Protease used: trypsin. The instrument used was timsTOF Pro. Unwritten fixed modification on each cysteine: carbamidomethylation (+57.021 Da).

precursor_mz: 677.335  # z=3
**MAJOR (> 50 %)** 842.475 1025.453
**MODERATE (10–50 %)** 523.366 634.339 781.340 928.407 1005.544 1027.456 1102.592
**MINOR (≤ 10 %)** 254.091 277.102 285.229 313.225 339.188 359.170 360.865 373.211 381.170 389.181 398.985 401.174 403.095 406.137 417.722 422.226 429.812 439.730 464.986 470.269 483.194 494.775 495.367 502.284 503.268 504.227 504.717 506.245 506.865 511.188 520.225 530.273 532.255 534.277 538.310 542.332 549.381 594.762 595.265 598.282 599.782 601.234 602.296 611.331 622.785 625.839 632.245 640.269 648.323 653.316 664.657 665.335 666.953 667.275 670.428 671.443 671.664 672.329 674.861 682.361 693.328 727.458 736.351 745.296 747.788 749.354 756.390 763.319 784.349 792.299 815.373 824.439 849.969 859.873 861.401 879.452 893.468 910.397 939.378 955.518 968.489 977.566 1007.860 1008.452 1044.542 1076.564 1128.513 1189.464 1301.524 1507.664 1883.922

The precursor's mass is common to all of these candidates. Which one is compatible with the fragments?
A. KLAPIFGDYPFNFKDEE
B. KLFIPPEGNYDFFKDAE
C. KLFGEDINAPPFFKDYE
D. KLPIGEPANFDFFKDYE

(A)
Tally of matched b and y ions: 16 for A, 0 for B, 1 for C and 1 for D.

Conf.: high, 99%
Ion assignments: 277.102 -> y2, 520.225 -> y4, 781.340 -> y6, 928.407 -> y7, 1025.453 -> y8, 594.762 -> y9^2, 1507.664 -> y12, 313.225 -> b3, 523.366 -> b5, 670.428 -> b6, 727.458 -> b7, 842.475 -> b8, 1005.544 -> b9, 503.268 -> b9^2, 1102.592 -> b10, 682.361 -> b12^2, 763.319 -> y6-18, 910.397 -> y7-18, 504.227 -> y8-18^2, 504.717 -> y8-17^2, 1883.922 -> y16-18, 285.229 -> a3, 495.367 -> a5, 671.664 -> prec-17^3, 359.170 -> internal PFN, 634.339 -> internal PFNFK, 693.328 -> internal PIFGDY